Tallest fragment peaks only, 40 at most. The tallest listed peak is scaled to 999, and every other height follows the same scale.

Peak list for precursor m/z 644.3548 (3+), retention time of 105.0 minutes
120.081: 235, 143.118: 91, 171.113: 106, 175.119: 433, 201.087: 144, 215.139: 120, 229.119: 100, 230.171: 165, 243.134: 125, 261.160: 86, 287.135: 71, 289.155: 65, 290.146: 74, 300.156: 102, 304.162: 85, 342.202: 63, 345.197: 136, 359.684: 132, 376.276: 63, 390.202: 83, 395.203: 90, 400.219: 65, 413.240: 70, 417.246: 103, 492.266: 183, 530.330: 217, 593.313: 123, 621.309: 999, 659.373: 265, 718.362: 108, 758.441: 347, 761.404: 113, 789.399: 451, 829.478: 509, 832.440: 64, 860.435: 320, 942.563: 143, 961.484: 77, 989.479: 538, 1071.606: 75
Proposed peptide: [TMT6plex]-DFEPAAEIAVELLER
Reliability: probable, 90%
Chemical formula: C84[13C]4H140N19[15N]O28
Calculated mass: 1930.0250 Da
Precursor error: +9.1 ppm
Bonds covered: 14 of 14
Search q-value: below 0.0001
Labelled peaks:
120.08 immonium F
143.12 int(AV-CO)
171.11 int(AV)
175.12 y1
201.09 int(AE)
215.14 int(EI-CO)
229.12 int(VE)
230.17 whole tag
243.13 int(EI)
287.14 y2-NH3
300.16 int(AVE)
304.16 y2
342.20 int(VEL)
345.20 b1
400.22 y3-NH3
413.24 int(EIAV)
417.25 y3
492.27 b2
530.33 y4
593.31 a3
621.31 b3
659.37 y5
718.36 b4
758.44 y6
761.40 a5
789.40 b5
829.48 y7
832.44 a6
860.44 b6
942.56 y8
961.48 a7
989.48 b7
1071.61 y9

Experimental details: This sample is of Synechococcus elongatus PCC 7942 = FACHB-805 origin. Digestion was done with trypsin.